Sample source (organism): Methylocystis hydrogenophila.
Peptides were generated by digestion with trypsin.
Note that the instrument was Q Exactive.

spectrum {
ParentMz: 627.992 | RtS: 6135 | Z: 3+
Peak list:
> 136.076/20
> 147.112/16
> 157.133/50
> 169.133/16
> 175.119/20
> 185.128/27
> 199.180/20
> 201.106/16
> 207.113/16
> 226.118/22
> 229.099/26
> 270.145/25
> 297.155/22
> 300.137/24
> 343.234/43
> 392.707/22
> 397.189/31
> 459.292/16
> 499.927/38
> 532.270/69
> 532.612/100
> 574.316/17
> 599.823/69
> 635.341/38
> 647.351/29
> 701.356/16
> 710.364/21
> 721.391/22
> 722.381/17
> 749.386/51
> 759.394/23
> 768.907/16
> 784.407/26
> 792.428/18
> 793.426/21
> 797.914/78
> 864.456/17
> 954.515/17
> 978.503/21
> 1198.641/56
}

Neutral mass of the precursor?
Neutral mass: 1880.954 Da; formula: (m/z − 1.00728) × 3.

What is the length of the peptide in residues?
17 residues long.

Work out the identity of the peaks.
y(1)+ +R = 175.119; y(5)+ = 647.351; y(6)+ +H = 784.407; y(6)++ = 392.707; y(8)+ +GL = 954.515; y(10)+ +PF = 1198.641; y(10)++ = 599.823; y(11)++ +A = 635.341; y(13)++ +PM = 749.386; y(14)++ +P = 797.914; b(3)-H2O+ = 270.145; PMA internal = 300.137; PPMA internal = 397.189

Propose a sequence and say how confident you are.
SSLPPMAPFGLHDLFPR
Confidence in the match: 99%

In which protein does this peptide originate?
Porin (EHO51_09210, A0A3G8M5N4, Methylocystis rosea), residues 91 to 107.

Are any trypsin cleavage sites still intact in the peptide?
None were missed.

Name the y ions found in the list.
y1, y5, y6, y8, y10, y11, y13 and y14.

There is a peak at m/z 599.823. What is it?
m/z 599.823 is y(10)++: the last 10 residues (PFGLHDLFPR), charge 2+.